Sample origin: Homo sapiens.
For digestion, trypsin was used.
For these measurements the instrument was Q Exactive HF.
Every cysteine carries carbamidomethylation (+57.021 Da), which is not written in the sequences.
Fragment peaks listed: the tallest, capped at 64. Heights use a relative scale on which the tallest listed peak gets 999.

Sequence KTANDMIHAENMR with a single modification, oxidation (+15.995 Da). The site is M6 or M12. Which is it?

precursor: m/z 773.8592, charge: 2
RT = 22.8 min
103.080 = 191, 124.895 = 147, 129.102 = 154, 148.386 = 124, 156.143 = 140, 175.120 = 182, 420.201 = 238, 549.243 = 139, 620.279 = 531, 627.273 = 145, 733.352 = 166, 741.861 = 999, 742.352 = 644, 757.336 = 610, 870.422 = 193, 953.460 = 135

y3 at 420.201, y5 at 620.279 and y6 at 757.336 can be matched with the modification on M6, but not with it on M12. Site = M6; peptide = KTANDM[Oxidation]IHAENMR.

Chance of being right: 0.99
What each peak is:
m/z 741.861: precursor-CH4SO++
m/z 757.336: y6
m/z 620.279: y5
m/z 420.201: y3
m/z 870.422: y7
m/z 175.120: y1
m/z 549.243: y4
m/z 953.460: y8-CH4SO